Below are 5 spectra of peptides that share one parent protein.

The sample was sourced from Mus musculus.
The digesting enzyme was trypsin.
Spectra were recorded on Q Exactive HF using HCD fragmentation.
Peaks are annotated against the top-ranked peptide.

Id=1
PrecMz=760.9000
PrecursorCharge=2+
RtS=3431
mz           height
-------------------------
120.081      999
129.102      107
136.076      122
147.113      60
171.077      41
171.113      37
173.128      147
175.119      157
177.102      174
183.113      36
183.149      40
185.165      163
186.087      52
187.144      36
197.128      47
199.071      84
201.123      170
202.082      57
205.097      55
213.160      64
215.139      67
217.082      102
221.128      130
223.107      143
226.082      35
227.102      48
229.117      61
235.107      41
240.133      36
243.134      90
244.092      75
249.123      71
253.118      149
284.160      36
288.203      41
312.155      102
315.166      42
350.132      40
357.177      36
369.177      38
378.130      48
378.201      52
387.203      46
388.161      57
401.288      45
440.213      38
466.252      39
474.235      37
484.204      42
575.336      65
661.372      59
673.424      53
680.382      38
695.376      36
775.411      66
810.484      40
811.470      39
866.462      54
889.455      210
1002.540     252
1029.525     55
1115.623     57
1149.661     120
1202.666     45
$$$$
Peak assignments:
175.119	y1
288.203	y2
401.288	y3
661.372	y5
775.411	y6
889.455	y7
1002.540	y8
1115.623	y9
1202.666	y10
205.097	b2
388.161	b4-H2O
177.102	a2
315.166	internal-NSL
120.081	imm. F
Best hit: GFNSLLNNMELIR
Confidence: 99%

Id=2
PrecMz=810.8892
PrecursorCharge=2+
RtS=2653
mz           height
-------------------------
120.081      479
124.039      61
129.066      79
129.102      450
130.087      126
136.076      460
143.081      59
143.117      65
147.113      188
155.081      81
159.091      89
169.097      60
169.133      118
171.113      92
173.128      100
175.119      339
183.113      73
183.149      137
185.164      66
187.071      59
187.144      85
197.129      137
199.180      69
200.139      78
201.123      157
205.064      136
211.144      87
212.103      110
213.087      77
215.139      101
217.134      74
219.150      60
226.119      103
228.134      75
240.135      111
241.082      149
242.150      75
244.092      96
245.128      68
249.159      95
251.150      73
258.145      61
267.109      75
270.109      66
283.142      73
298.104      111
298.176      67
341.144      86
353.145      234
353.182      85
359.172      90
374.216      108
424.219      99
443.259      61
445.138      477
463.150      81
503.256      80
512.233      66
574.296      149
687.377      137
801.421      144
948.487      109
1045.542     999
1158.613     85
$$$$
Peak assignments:
175.119	y1
374.216	y3
503.256	y4
574.296	y5
687.377	y6
801.421	y7
948.487	y8
1045.542	y9
1158.613	y10
463.150	b4
241.082	b2-H2O
298.104	b3-H2O
445.138	b4-H2O
512.233	b5-CH4SO
359.172	internal-PFN
120.081	imm. F
Best hit: EEGM(ox)LPFNLAEAQR
Confidence: 99%

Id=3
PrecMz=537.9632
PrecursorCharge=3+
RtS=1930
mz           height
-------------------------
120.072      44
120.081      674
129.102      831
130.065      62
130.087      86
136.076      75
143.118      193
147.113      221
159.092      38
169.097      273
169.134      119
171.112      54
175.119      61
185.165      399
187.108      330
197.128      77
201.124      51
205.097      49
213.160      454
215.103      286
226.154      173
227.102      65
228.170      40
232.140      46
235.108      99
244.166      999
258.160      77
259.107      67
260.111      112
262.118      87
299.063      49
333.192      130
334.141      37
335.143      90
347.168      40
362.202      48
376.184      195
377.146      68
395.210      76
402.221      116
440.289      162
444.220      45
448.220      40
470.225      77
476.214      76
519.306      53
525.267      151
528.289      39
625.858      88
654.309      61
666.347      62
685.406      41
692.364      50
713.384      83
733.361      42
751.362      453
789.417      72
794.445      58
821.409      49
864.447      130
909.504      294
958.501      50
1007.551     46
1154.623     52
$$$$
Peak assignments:
147.113	y1
244.166	y2
440.289	y4
713.384	y7
909.504	y9
519.306	y10²⁺
625.858	y13²⁺
215.103	b2
476.214	b5
129.102	y1-H2O
130.087	y1-NH3
226.154	y2-H2O
794.445	y8-H2O
187.108	a2
448.220	a5
262.118	internal-FGG
377.146	internal-DFGG
470.225	internal-PVGSE
120.081	imm. F
Best hit: VDFGGVKPVGSEPVPK
Confidence: 99%

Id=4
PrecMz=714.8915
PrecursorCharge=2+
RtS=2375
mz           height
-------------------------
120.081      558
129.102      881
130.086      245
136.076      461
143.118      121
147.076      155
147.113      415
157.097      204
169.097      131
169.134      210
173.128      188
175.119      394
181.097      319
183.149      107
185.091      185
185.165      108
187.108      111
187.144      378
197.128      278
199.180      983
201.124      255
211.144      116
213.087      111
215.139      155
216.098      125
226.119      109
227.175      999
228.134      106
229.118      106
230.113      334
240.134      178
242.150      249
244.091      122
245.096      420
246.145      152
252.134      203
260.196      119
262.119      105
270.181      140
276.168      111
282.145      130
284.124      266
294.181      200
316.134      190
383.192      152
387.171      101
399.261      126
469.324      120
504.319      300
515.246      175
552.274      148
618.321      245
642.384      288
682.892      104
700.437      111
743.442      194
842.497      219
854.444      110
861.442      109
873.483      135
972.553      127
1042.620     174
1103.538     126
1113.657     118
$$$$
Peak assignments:
147.113	y1
260.196	y2
642.384	y6
743.442	y7
842.497	y8
1042.620	y10
1113.657	y11
245.096	b2
316.134	b3
387.171	b4
129.102	y1-H2O
130.086	y1-NH3
181.097	b2-CH4SO
252.134	b3-CH4SO
682.892	precursor-CH4SO²⁺
Best hit: M(ox)PAASLVTPADVIK
Confidence: 99%

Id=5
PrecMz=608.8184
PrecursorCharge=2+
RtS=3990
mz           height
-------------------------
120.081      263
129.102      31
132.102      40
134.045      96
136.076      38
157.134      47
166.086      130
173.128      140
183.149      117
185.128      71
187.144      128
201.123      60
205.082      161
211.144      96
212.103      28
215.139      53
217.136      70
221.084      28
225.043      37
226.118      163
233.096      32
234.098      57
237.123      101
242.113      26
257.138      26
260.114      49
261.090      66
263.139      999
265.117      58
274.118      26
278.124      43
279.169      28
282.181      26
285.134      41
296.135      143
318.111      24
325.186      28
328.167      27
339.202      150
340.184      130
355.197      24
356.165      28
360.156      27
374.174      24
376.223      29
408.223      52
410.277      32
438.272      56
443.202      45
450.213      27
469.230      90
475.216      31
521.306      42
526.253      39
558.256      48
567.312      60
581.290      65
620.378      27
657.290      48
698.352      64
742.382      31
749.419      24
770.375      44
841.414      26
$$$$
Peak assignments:
166.086	y1
263.139	y2
376.223	y3
185.128	b2
282.181	b3
841.414	b8
157.134	a2
318.111	internal-EGM
340.184	internal-PLE
469.230	internal-PLEE
526.253	internal-PLEEG
657.290	internal-PLEEGM
120.081	imm. F
Best hit: IAPLEEGMLPF
Confidence: 99%

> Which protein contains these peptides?
Electrogenic aspartate/glutamate antiporter SLC25A13, mitochondrial (Slc25a13, Q9QXX4).

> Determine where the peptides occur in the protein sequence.
GFNSLLNNMELIR (222-234), IAPLEEGMLPF (293-303), EEGMLPFNLAEAQR (297-310), MPAASLVTPADVIK (533-546), VDFGGVKPVGSEPVPK (610-625).

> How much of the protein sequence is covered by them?
Sequence coverage: 61/676 residues, 9%.